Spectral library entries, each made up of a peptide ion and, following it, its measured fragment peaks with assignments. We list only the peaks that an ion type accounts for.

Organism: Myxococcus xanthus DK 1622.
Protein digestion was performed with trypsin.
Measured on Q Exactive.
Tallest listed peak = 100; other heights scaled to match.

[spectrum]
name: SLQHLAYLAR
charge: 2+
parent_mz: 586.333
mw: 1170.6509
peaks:
84.05,28 (immonium Q-NH3) | 86.10,95 (immonium L/I) | 101.07,82 (immonium Q) | 110.07,72 (immonium H) | 112.09,11 (immonium R-NH3)
136.08,36 (immonium Y) | 158.09,11 (y1-NH3) | 173.13,100 (a2) | 175.12,80 (y1) | 201.12,31 (b2)
223.16,11 (int. HL-CO) | 246.16,12 (y2) | 251.15,17 (int. HL) | 359.24,12 (y3) | 422.25,50 (y7++)
438.25,16 (a4) | 466.24,23 (b4) | 477.76,32 (y8-NH3++) | 522.30,28 (y4) | 579.33,11 (b5)
593.34,92 (y5) | 706.43,89 (y6) | 843.49,72 (y7) | 954.51,9 (y8-NH3) | 971.54,26 (y8)
How sure: very high, 99%

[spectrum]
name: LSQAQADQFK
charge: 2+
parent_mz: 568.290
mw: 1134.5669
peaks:
84.05,27 (immonium Q-NH3) | 84.08,8 (immonium K-NH3) | 86.10,100 (immonium L/I) | 88.04,3 (immonium D) | 101.07,74 (immonium Q)
120.08,6 (immonium F) | 129.10,16 (y1-H2O) | 130.09,8 (y1-NH3) | 147.11,15 (y1) | 172.11,4 (int. QA-CO)
173.13,26 (a2) | 183.11,7 (b2-H2O) | 198.09,4 (int. SQ-H2O) | 200.10,15 (int. QA) | 201.12,13 (b2)
216.10,21 (int. SQ) | 244.09,4 (int. DQ) | 287.13,9 (int. SQA) | 294.18,13 (y2) | 311.17,10 (b3-H2O)
315.13,12 (int. QAD) | 329.18,7 (b3) | 359.68,2 (y6-H2O++) | 400.22,4 (b4) | 405.21,11 (y3-NH3)
422.24,11 (y3) | 459.23,23 (y8-H2O++) | 520.24,2 (y4-NH3) | 537.27,18 (y4) | 608.30,36 (y5)
718.35,5 (y6-H2O) | 719.34,16 (y6-NH3) | 736.36,20 (y6) | 807.40,49 (y7) | 918.43,13 (y8-NH3)
935.46,7 (y8) | 1005.46,2 (y9-NH3) | 1022.49,19 (y9)
How sure: very high, 99%